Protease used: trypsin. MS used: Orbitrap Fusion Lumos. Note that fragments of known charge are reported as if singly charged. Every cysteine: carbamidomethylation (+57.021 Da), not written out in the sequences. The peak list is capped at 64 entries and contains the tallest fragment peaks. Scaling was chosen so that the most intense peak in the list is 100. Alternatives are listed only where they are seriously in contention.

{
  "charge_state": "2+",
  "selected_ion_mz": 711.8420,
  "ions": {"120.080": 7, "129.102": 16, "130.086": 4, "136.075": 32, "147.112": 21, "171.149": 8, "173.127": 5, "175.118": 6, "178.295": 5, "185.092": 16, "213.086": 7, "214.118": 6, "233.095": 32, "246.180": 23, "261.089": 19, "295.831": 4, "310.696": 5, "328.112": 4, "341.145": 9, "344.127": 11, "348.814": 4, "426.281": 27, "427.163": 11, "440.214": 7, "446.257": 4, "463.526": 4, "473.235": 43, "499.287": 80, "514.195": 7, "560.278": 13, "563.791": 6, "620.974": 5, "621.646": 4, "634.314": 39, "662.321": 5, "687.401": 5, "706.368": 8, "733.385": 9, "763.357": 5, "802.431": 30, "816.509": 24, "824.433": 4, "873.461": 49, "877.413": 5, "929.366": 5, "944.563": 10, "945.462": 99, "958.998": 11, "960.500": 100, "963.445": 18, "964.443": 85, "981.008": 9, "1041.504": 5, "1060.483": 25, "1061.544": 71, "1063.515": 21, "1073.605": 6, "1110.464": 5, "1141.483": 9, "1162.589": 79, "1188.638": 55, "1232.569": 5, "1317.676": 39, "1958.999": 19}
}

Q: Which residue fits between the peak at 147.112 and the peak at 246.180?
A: Spacing 99.068 -> valine (V), residue mass 99.068.

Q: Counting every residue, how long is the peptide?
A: Residues: 13.

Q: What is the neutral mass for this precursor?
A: From (m/z − 1.00728) × 2 we get 1421.669 Da.

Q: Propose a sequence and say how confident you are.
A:
* EMTTSADQIAEVK (prob. 99%)

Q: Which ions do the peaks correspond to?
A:
y1-H2O	129.102
y1-NH3	130.086
y1	147.112
a2	233.095
y2	246.180
b2	261.089
b3-H2O	344.127
y4	446.257
y6	687.401
y7	802.431
y8	873.461
y9	960.500
y10	1061.544
y11	1162.589

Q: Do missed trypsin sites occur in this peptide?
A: Zero missed sites.

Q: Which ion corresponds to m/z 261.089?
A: Assignment for m/z 261.089: b2, i.e. the first 2 residues (EM), charge 1+.

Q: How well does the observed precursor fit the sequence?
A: m/z (calc) = 711.8427; error = -1.0 ppm.